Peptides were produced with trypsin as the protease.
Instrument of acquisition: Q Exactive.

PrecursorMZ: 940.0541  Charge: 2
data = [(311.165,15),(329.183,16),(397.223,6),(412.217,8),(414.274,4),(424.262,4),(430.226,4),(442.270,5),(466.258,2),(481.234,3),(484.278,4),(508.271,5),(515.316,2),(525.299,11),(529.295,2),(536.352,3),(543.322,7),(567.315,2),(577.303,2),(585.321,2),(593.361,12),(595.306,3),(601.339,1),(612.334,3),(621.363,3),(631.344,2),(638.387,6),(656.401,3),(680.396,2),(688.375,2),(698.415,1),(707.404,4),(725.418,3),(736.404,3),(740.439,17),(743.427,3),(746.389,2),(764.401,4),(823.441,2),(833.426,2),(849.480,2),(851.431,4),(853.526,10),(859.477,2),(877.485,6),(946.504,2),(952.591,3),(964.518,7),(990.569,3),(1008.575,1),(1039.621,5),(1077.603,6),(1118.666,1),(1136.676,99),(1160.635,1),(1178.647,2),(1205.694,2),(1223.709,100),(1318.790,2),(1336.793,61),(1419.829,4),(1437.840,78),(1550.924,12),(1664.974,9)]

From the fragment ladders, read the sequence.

With a charge of 2+, the precursor at m/z 940.0541 amounts to 1878.094 Da as a neutral molecule.

y fragments, read from the C-terminus, starting with one water and one proton (19.018):
y ion 536.352: +517.334 = a gap, not read here
y ion 593.361: +57.009 = G
y ion 740.439: +147.078 = F
y ion 853.526: +113.087 = L/I
y ion 952.591: +99.065 = V
y ion 1039.621: +87.030 = S
y ion 1136.676: +97.055 = P
y ion 1223.709: +87.033 = S
y ion 1336.793: +113.084 = L/I
y ion 1437.840: +101.047 = T
y ion 1550.924: +113.084 = L/I
y ion 1664.974: +114.050 = N
The whole peptide (MH+) lies 214.13 above the last y ion, matching tentatively L/I + T, order unknown

From the N-terminus, the b series, with one proton (1.007) as its origin:
b ion 329.183: +328.176 = a gap, not read here
b ion 442.270: +113.087 = L/I
b ion 543.322: +101.052 = T
b ion 656.401: +113.079 = L/I
b ion 743.427: +87.026 = S

Partial sequence: [gap 214.13]NLTLSPSVLFG[gap 517.334]. Read L as L or I.

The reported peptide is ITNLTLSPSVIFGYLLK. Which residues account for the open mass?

214.13 = IT (calculated 214.132)
517.334 = YLLK (calculated 517.326)
Its calculated mass is 1878.087 Da, and the precursor gives 1878.094.

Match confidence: 0.99
Assigned peaks: y11+ = 1223.709 | y10+ = 1136.676 | y13+ = 1437.840 | y12+ = 1336.793 | y6+ = 740.439 | b3+ = 329.183 | y5+ = 593.361 | y14+ = 1550.924 | b5-H2O+ = 525.299 | y7+ = 853.526 | y15+ = 1664.974 | b5+ = 543.322 | b6-H2O+ = 638.387 | b4+ = 442.270 | y9+ = 1039.621 | a4+ = 414.274 | y13-H2O+ = 1419.829 | b4-H2O+ = 424.262 | y4+ = 536.352 | b7-H2O+ = 725.418 | b6+ = 656.401 | y8+ = 952.591 | b7+ = 743.427 | y12-H2O+ = 1318.790 | y11-H2O+ = 1205.694 | PSVIFG internal = 601.339 | y10-H2O+ = 1118.666 | b10-H2O+ = 1008.575